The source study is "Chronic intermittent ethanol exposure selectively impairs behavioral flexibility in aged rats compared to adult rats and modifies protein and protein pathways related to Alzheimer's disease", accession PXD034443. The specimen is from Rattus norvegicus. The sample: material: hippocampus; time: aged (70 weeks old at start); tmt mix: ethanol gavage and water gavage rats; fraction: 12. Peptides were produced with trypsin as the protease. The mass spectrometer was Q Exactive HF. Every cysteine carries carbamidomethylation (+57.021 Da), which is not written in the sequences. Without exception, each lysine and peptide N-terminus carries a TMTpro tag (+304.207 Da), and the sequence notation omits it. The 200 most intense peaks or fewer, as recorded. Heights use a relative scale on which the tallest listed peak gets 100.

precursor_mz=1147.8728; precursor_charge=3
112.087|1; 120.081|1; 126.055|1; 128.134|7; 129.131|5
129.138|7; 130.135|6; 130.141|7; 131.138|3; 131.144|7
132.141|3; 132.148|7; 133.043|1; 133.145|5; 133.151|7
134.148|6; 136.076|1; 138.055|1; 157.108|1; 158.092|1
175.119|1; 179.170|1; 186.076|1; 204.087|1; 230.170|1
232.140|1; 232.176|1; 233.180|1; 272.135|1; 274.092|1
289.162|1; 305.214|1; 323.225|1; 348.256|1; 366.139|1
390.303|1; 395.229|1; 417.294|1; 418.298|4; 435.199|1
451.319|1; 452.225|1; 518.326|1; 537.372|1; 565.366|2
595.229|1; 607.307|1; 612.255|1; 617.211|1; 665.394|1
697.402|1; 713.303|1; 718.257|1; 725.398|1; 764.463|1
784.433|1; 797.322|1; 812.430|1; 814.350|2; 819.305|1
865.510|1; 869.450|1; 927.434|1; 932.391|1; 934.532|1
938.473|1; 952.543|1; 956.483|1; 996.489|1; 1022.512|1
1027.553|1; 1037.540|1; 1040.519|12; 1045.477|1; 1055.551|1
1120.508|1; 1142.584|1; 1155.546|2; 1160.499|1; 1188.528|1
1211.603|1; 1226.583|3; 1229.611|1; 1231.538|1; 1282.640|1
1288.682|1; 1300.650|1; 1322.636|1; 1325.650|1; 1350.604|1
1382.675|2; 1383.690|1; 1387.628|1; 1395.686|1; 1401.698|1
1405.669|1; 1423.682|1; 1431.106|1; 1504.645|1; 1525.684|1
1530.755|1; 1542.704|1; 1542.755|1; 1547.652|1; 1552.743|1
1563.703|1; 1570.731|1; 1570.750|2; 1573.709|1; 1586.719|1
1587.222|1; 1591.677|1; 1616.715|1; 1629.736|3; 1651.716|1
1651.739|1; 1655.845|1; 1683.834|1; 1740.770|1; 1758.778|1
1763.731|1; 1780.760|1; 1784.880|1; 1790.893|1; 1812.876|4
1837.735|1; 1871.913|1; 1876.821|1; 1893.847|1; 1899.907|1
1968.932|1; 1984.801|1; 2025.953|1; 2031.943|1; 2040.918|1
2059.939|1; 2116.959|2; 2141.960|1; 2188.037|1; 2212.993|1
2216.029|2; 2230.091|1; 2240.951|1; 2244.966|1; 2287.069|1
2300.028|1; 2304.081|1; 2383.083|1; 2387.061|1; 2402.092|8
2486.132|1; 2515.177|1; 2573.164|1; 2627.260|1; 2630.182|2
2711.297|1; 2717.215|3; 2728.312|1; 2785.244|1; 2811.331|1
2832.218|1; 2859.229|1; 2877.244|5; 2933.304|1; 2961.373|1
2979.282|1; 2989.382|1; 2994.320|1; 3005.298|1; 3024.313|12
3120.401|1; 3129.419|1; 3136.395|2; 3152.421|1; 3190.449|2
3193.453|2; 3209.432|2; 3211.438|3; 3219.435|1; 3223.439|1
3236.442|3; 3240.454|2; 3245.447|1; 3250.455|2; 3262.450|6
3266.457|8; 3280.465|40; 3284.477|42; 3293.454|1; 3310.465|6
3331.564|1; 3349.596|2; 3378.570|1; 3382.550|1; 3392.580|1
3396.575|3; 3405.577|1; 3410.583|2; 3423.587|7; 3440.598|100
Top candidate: unassigned
Observed mass: 3440.597 Da